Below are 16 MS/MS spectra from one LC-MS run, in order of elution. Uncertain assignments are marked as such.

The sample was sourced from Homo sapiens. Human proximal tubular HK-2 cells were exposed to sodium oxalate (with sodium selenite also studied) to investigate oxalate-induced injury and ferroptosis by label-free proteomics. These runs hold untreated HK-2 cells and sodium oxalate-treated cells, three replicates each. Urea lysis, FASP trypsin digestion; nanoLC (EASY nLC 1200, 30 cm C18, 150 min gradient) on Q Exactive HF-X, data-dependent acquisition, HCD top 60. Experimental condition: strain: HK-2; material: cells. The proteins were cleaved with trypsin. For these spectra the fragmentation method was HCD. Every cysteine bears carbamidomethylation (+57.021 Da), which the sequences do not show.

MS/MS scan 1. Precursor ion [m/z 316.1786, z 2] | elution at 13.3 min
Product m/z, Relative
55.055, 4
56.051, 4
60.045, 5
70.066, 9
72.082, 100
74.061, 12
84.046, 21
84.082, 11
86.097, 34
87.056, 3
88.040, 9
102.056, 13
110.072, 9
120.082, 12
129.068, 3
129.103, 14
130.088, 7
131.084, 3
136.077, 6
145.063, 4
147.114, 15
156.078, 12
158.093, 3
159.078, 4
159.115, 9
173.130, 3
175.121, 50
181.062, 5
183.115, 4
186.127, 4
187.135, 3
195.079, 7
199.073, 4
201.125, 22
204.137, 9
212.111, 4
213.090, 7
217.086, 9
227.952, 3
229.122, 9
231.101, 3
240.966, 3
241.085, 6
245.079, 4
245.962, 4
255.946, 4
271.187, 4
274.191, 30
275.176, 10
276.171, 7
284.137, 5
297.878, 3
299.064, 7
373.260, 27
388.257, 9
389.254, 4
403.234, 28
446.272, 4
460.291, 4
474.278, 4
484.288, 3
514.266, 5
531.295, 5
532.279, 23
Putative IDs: no peptide assigned
Precursor neutral mass: 630.343 Da

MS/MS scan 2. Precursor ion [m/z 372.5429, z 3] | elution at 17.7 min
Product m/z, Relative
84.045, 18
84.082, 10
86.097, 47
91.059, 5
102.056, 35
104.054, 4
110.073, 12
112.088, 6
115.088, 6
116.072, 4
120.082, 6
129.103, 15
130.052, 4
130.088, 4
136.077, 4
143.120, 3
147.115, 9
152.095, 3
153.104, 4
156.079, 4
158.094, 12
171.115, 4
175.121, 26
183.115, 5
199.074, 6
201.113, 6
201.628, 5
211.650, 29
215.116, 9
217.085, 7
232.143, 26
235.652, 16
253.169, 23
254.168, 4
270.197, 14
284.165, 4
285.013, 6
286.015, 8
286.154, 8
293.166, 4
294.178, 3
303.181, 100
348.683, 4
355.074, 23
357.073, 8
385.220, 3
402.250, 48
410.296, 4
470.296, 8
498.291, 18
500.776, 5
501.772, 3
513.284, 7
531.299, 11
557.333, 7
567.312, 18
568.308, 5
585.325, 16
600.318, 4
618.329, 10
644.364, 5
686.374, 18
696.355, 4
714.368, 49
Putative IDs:
  ERLWEVQR [strong]
PTMs: none | Error: +16.6 ppm | Protein: RalA-binding protein 1 (RALBP1, Q15311) | Organism: Homo sapiens | Precursor neutral mass: 1114.607 Da | Cleavage: one end was not made by the enzyme | Stretches of unproven order: E1-R2, L3-W4
Peak assignments: 84.045 Imm-E-H2O, 86.097 Imm-L/I, 102.056 a1+, 112.088 Imm-R-NH3, 152.095 y2++, 158.094 y1-NH3+, 175.121 y1+, 201.628 y3++, 270.197 RL internal, 286.154 b2+, 293.166 b4++, 303.181 y2+, 348.683 b5-H2O++, 385.220 y3-NH3+, 402.250 y3+, 513.284 y4-H2O+, 531.299 y4+, 567.312 b4-H2O+, 585.325 b4+, 686.374 a5+, 696.355 b5-H2O+, 714.368 b5+

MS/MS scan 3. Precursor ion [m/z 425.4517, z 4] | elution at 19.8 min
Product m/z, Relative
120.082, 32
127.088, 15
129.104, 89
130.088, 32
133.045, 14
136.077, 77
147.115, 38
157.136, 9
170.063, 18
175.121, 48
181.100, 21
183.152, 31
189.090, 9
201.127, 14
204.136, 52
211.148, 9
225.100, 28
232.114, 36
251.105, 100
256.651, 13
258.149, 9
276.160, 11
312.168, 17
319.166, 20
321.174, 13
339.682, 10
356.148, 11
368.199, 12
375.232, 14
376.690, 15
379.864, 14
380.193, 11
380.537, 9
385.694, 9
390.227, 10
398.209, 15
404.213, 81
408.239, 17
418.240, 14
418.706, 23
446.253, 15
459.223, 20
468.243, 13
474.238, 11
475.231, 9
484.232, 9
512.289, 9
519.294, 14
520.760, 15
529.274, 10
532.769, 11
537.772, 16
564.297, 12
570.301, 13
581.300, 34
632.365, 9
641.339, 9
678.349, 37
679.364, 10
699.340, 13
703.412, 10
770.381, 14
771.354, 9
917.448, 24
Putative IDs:
  DYCVSHMKPYVDGK [very strong]
PTMs: only the fixed ones | Error: +13.8 ppm | Protein: Spectrin alpha chain, non-erythrocytic 1 (SPTAN1, Q13813) | Organism: Homo sapiens | Precursor neutral mass: 1697.778 Da | Cleavage: one end was not made by the enzyme | Stretches of unproven order: D1-Y2, C3-S5, H6-K8
Peak assignments: 129.104 y1-H2O+, 130.088 y1-NH3+, 133.045 Imm-C(cam), 136.077 Imm-Y, 147.115 y1+, 204.136 y2+, 251.105 a2+, 319.166 y3+, 339.682 y6++, 418.240 y4+, 474.238 y12+++, 529.274 y9-NH3++, 537.772 y9++, 581.300 y5+, 678.349 y6+

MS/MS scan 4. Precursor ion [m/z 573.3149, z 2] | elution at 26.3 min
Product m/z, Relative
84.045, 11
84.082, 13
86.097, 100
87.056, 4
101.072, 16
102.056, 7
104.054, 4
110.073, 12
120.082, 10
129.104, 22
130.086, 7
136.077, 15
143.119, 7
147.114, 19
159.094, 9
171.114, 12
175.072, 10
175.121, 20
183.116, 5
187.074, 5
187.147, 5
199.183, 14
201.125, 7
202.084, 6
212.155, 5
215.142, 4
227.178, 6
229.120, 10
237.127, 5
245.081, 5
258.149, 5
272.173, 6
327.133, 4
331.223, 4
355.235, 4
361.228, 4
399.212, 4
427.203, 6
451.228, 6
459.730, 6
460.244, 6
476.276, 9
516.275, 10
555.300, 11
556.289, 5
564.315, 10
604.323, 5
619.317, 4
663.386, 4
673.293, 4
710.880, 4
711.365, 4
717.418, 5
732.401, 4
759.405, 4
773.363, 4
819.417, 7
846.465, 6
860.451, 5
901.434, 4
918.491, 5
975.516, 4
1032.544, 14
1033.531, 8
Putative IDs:
  LGEEIQESLK [strong]
PTMs: none | Error: +15.4 ppm | Protein: Nestin (NES, P48681) | Organism: Homo sapiens | Precursor neutral mass: 1144.615 Da | Cleavage: one end was not made by the enzyme | Stretches of unproven order: I5-Q6, E7-L9
Peak assignments: 84.045 Imm-E-H2O, 84.082 Imm-K-NH3, 86.097 Imm-L/I, 101.072 Imm-Q, 102.056 Imm-E, 129.104 y1-H2O+, 130.086 y1-NH3+, 143.119 a2+, 147.114 y1+, 171.114 b2+, 476.276 y4+, 564.315 p-H2O++, 717.418 y6+, 846.465 y7+, 975.516 y8+, 1032.544 y9+

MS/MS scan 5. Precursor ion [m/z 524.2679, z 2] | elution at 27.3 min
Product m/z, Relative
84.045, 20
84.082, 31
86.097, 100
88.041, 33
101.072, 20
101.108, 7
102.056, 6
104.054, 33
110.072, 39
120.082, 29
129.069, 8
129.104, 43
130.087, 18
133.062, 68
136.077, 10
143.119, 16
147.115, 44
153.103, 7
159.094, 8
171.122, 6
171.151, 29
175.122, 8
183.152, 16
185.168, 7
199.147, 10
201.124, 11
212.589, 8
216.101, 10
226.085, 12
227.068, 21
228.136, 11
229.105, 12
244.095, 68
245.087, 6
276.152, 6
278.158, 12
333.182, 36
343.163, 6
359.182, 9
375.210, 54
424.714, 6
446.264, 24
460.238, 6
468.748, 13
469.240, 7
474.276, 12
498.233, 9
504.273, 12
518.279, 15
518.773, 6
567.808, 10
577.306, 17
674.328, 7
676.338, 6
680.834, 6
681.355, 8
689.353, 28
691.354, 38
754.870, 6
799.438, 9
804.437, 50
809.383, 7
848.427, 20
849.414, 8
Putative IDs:
  DQLNMLGEK [very strong]
PTMs: none | Error: +13.9 ppm | Protein: Signal transducer and activator of transcription 1-alpha/beta (STAT1, P42224) | Organism: Homo sapiens | Precursor neutral mass: 1046.521 Da | Cleavage: one end was not made by the enzyme | Stretches of unproven order: D1-Q2, G7-E8
Peak assignments: 84.045 Imm-E-H2O, 84.082 Imm-K-NH3, 86.097 Imm-L/I, 88.041 a1+, 101.072 Imm-Q, 101.108 Imm-K, 102.056 Imm-E, 104.054 Imm-M, 129.104 y1-H2O+, 130.087 y1-NH3+, 147.115 y1+, 216.101 a2+, 226.085 b2-H2O+, 227.068 b2-NH3+, 228.136 LN internal, 244.095 b2+, 333.182 y3+, 446.264 y4+, 577.306 y5+, 674.328 y6-NH3+, 691.354 y6+, 804.437 y7+

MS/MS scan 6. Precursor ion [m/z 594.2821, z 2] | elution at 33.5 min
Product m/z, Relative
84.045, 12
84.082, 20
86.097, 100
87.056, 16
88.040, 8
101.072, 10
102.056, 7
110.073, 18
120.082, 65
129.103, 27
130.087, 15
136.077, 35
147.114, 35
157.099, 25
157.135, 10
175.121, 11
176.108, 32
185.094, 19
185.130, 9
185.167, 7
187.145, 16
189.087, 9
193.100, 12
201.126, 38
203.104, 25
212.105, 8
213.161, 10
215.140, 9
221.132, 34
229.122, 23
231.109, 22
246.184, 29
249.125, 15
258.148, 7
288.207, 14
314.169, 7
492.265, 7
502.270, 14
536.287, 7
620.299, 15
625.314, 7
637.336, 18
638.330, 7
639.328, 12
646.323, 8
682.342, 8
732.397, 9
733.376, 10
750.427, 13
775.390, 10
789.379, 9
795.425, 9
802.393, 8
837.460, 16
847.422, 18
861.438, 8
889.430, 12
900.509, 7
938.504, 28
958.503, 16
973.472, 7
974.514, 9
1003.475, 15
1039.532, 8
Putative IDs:
  SPNSYFMDVK [very strong]
PTMs: none | Error: +14.1 ppm | Precursor neutral mass: 1186.550 Da | Cleavage: one end was not made by the enzyme | Stretches of unproven order: S1-P2, M7-D8
Peak assignments: 84.082 Imm-K-NH3, 87.056 Imm-N, 88.040 Imm-D, 120.082 Imm-F, 129.103 y1-H2O+, 130.087 y1-NH3+, 136.077 Imm-Y, 147.114 y1+, 157.099 a2+, 185.094 b2+, 246.184 y2+, 492.265 y4+, 639.328 y5+, 802.393 y6+, 889.430 y7+, 1003.475 y8+

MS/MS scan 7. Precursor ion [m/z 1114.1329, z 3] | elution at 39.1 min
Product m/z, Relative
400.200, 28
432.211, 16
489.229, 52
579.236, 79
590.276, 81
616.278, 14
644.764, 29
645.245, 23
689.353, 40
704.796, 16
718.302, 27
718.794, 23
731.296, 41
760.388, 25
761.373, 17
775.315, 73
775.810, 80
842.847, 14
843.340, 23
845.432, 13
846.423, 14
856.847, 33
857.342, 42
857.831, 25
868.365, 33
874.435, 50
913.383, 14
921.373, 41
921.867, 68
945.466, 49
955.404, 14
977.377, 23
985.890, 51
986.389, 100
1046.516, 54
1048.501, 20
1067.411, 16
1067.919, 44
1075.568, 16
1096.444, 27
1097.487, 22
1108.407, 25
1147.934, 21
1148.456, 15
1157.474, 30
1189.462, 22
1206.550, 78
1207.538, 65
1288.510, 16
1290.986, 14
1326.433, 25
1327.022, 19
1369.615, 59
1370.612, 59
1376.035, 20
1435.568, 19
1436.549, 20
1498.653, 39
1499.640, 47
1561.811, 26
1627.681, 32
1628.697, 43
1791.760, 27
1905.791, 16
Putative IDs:
  RQDSEDHSSDMFNYEEYCTANAVTGPCR via the M+1 peak [moderate]
  RQDSEDHSSDMFN[+0.9840]YEEYCTANAVTGPCR [very weak]
The 1 Da shift has two readings: isotope or deamidation.
Precursor neutral mass: 3339.377 Da (M+1 peak)
Peak assignments (best match): 400.200 b3+, 432.211 y3+, 489.229 y4+, 579.236 b10++, 590.276 y5+, 616.278 b5+, 644.764 b11++, 689.353 y6+, 718.302 b12++, 731.296 b6+, 760.388 y7+, 775.315 b13++, 775.810 b13++ isotope, 856.847 b14++, 857.342 b14++ isotope, 868.365 b7+, 874.435 y8+, 921.373 b15++, 945.466 y9+, 955.404 b8+, 977.377 b16-NH3++, 985.890 b16++, 986.389 b16++ isotope, 1046.516 y10+, 1067.411 b17++, 1067.919 b17++ isotope, 1157.474 b10+, 1189.462 b19-NH3++, 1206.550 y11+, 1288.510 b11+, 1369.615 y12+, 1370.612 y12+ isotope, 1435.568 b12+, 1498.653 y13+, 1627.681 y14+, 1628.697 y14+ isotope

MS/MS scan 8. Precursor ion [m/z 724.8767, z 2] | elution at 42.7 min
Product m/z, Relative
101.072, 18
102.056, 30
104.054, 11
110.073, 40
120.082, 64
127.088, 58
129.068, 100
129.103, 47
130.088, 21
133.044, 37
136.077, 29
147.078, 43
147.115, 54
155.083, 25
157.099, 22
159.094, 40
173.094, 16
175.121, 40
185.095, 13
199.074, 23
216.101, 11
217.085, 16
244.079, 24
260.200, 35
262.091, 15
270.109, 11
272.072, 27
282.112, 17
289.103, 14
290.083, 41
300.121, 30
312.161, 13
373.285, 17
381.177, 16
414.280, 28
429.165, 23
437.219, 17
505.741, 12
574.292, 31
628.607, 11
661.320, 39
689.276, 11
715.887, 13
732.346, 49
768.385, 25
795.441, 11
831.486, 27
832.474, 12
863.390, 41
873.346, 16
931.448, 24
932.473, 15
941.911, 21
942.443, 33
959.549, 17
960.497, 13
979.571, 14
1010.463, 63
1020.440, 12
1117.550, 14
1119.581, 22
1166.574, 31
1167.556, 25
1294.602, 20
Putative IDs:
  ESLCQNNMVILK [very strong]
PTMs: only the fixed ones | Error: +15.5 ppm | Protein: Exportin-1 (XPO1, O14980) | Organism: Homo sapiens | Precursor neutral mass: 1447.739 Da | Cleavage: one end was not made by the enzyme | Stretches of unproven order: E1-S2, N6-V9
Peak assignments: 101.072 Imm-Q, 102.056 a1+, 104.054 Imm-M, 129.103 y1-H2O+, 130.088 y1-NH3+, 133.044 Imm-C(cam), 147.115 y1+, 199.074 b2-H2O+, 217.085 b2+, 260.200 y2+, 312.161 b3-H2O+, 373.285 y3+, 831.486 y7+, 959.549 y8+, 1119.581 y9+

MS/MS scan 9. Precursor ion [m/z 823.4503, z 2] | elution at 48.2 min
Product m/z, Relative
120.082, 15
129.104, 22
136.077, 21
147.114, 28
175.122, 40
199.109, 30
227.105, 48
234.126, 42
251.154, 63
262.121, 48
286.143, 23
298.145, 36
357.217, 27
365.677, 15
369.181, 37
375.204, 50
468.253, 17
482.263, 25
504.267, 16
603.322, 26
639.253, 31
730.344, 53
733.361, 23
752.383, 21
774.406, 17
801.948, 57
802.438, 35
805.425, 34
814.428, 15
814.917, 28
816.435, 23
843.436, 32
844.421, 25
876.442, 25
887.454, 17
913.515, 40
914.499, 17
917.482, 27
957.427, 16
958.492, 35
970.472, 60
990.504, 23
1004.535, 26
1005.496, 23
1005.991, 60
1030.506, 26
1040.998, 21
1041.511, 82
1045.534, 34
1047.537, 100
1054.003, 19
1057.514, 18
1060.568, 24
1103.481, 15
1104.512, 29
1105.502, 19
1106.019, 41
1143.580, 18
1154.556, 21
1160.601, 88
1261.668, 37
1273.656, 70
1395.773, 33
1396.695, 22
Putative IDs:
  LHSTFFPALQGAQTK [weak]
Precursor neutral mass: 1644.886 Da
Peak assignments: 120.082 Imm-F, 129.104 y1-H2O+, 147.114 y1+, 251.154 b2+, 733.361 b6+, 814.428 p-H2O++, 814.917 p-NH3++, 913.515 y9+, 1060.568 y10+

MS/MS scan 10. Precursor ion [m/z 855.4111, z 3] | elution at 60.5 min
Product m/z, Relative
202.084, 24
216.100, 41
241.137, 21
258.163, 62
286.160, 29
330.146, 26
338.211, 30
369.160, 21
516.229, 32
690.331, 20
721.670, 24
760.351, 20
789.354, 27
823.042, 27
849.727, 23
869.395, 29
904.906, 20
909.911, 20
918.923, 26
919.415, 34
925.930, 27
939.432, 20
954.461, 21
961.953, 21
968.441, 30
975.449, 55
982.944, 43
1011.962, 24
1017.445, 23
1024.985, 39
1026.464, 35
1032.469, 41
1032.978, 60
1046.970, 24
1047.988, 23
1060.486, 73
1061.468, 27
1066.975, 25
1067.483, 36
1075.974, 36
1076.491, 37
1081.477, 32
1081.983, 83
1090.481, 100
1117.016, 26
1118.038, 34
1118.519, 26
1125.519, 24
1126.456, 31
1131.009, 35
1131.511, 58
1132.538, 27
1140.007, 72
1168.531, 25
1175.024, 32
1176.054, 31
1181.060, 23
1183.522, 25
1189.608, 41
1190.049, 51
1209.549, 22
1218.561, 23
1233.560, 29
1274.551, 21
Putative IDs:
  LNGWQNSRDSGICINASNWQDK via the M+1 peak [moderate]
Precursor neutral mass: 2563.211 Da (M+1 peak)
Peak assignments: 690.331 y5+, 760.351 y19+++, 925.930 y16++, 939.432 b8-NH3+, 982.944 y17++, 1046.970 y18++, 1131.009 y19-H2O++, 1131.511 y19-NH3++, 1140.007 y19++, 1168.531 y20++

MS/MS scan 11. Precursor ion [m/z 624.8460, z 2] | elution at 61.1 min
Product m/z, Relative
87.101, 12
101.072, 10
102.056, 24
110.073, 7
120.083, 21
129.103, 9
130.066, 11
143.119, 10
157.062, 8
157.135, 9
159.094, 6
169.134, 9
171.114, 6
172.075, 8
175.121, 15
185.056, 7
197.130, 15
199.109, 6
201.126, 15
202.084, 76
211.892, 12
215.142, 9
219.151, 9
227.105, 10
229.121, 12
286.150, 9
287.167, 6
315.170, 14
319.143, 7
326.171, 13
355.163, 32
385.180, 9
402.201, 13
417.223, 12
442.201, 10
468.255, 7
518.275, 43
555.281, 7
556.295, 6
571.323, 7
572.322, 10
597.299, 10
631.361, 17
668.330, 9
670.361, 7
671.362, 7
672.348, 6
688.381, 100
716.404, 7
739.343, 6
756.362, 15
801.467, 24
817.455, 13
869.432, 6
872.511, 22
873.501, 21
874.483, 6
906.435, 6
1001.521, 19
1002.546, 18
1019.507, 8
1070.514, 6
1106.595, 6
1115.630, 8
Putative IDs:
  GNFLTQALTQR [moderate]
Precursor neutral mass: 1247.677 Da
Peak assignments: 101.072 Imm-Q, 120.083 Imm-F, 172.075 b2+, 175.121 y1+, 286.150 y2-NH3+, 319.143 b3+, 571.323 y5-NH3+, 716.404 y6+, 817.455 y7+

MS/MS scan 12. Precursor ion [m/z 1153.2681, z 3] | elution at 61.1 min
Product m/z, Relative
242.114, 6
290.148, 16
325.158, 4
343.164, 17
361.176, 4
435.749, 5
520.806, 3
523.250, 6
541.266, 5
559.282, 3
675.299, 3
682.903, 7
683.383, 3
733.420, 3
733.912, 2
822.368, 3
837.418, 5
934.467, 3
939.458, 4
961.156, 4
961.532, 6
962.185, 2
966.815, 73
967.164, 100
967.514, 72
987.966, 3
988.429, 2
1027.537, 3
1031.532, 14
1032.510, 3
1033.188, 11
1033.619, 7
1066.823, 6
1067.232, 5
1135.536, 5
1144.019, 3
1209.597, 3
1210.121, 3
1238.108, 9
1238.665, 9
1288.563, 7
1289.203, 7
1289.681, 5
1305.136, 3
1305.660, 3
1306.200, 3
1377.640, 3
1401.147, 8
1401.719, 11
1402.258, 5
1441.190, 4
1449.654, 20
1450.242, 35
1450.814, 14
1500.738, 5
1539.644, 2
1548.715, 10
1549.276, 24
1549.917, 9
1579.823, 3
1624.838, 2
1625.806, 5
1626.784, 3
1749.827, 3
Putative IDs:
  TASTPTPPQTGGGLEPQAN[+0.9840]GETPQVAVIVRPDDR [weak]
  TASTPTPPQ[+0.9840]TGGGLEPQANGETPQVAVIVRPDDR [very weak]
  TASTPTPPQTGGGLEPQANGETPQ[+0.9840]VAVIVRPDDR [very weak]
Too few site-determining ions to place the modification firmly.
Precursor neutral mass: 3456.782 Da
Peak assignments (best match): 242.114 b3-H2O+, 290.148 y2+, 343.164 b4-H2O+, 361.176 b4+, 435.749 y7++, 520.806 y9++, 541.266 b6-H2O+, 559.282 b6+, 682.903 y12++, 733.420 y13++, 1135.536 b13-H2O+, 1210.121 y23++, 1401.719 y27++, 1450.242 y28++, 1500.738 y29++, 1549.276 y30++

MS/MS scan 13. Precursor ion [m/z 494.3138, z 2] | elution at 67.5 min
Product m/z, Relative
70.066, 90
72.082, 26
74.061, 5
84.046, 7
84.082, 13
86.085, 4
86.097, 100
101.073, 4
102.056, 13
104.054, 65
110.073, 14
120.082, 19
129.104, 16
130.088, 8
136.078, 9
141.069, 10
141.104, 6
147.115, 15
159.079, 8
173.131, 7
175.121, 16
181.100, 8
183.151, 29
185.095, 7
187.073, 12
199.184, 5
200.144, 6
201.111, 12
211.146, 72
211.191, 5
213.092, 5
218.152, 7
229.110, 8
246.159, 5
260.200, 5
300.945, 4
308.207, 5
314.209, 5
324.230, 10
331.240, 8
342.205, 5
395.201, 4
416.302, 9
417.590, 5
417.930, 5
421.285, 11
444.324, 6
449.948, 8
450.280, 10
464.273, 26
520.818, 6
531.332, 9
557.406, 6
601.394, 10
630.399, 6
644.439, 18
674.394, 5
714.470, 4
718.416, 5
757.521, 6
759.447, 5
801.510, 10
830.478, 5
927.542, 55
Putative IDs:
  ETLSLLLAK [very strong]
PTMs: none | Error: +12.0 ppm | Protein: Stalled ribosome sensor GCN1 (GCN1, Q92616) | Organism: Homo sapiens | Precursor neutral mass: 986.613 Da | Cleavage: one end was not made by the enzyme | Stretches of unproven order: E1-T2
Peak assignments: 74.061 Imm-T, 84.046 Imm-E-H2O, 84.082 Imm-K-NH3, 86.097 Imm-L/I, 102.056 a1+, 129.104 y1-H2O+, 130.088 y1-NH3+, 147.115 y1+, 213.092 b2-H2O+, 218.152 y2+, 314.209 y3-NH3+, 331.240 y3+, 421.285 y8-NH3++, 444.324 y4+, 557.406 y5+, 644.439 y6+, 757.521 y7+

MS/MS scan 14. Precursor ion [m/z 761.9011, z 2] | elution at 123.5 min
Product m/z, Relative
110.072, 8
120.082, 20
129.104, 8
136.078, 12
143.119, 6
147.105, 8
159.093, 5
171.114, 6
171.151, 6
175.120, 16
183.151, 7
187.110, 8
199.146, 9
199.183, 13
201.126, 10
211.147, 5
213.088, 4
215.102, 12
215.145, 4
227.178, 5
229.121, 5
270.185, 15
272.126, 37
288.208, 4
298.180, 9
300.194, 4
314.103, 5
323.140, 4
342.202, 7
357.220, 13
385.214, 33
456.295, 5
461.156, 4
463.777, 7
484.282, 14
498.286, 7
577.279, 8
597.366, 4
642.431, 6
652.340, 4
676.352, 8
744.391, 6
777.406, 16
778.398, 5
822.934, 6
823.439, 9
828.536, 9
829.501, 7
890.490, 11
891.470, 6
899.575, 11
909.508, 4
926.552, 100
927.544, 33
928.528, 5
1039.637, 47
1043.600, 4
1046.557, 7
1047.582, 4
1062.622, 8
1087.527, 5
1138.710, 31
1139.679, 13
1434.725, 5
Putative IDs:
  DSEEYASVLQLLR [strong]
PTMs: none | Error: +13.2 ppm | Protein: Origin recognition complex subunit 3 (ORC3, Q9UBD5) | Organism: Homo sapiens | Precursor neutral mass: 1521.788 Da | Cleavage: one end was not made by the enzyme | Stretches of unproven order: D1-E4, S7-V8, L9-L11
Peak assignments: 136.078 Imm-Y, 175.120 y1+, 288.208 y2+, 314.103 b3-H2O+, 461.156 b4+, 642.431 y5+, 828.536 y7+, 899.575 y8+

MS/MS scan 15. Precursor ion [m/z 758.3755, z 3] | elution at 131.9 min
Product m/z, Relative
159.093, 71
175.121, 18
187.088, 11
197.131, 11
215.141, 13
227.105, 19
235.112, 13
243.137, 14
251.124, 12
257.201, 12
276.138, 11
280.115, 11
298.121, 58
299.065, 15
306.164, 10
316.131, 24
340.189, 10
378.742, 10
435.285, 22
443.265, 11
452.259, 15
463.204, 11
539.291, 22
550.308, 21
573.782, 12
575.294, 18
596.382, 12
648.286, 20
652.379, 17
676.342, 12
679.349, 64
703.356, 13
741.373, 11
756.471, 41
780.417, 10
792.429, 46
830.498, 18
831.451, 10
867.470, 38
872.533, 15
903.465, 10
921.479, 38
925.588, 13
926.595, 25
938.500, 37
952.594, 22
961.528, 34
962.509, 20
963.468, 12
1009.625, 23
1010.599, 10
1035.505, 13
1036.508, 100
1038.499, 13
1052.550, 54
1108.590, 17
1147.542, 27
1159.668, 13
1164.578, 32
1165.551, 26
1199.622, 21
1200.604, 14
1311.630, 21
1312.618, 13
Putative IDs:
  GGYVLYPQVMEFWQGQTNR [moderate]
Precursor neutral mass: 2272.105 Da
Peak assignments: 159.093 Imm-W, 175.121 y1+, 251.124 y4-NH3++, 463.204 EFW internal, 539.291 YVLY internal, 575.294 y5+, 703.356 y6+, 1036.508 y8+, 1147.542 y9-H2O+, 1165.551 y9+

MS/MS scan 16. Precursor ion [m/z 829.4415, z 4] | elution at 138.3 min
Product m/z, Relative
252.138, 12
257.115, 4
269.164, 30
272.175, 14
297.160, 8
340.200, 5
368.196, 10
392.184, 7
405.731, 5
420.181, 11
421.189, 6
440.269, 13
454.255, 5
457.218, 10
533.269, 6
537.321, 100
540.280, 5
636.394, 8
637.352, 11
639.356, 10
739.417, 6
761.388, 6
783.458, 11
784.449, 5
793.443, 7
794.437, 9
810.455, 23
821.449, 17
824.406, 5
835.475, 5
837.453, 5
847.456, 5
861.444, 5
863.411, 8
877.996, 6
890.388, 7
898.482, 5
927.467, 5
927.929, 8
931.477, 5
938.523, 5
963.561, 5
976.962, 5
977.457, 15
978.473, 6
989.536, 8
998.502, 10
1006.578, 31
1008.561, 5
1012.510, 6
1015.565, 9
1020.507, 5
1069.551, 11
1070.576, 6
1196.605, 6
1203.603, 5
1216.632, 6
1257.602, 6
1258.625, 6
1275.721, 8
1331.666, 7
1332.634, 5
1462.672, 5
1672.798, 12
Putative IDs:
  K[+43.0058]PAAGLSAAPVPTAPAAGAPLMDFGNDFVPPAPR [moderate]
  [+43.0058]-KPAAGLSAAPVPTAPAAGAPLMDFGNDFVPPAPR [very weak]
Too few site-determining ions to place the modification firmly.
Precursor neutral mass: 3313.737 Da
Peak assignments (best match): 252.138 b2-NH3+, 269.164 b2+, 272.175 y2+, 297.160 PAAG internal, 340.200 b3+, 368.196 PAAGA internal, 405.731 b9++, 440.269 y4+, 454.255 b10++, 457.218 PLMD internal, 537.321 y5+, 636.394 y6+, 739.417 b8+, 783.458 y7+, 810.455 b9+, 898.482 y8+, 927.467 y18-H2O++, 989.536 b11-NH3+, 1006.578 b11+, 1020.507 y20++, 1069.551 y10+, 1216.632 y11+, 1275.721 b14+, 1331.666 b28-NH3++, 1462.672 y13+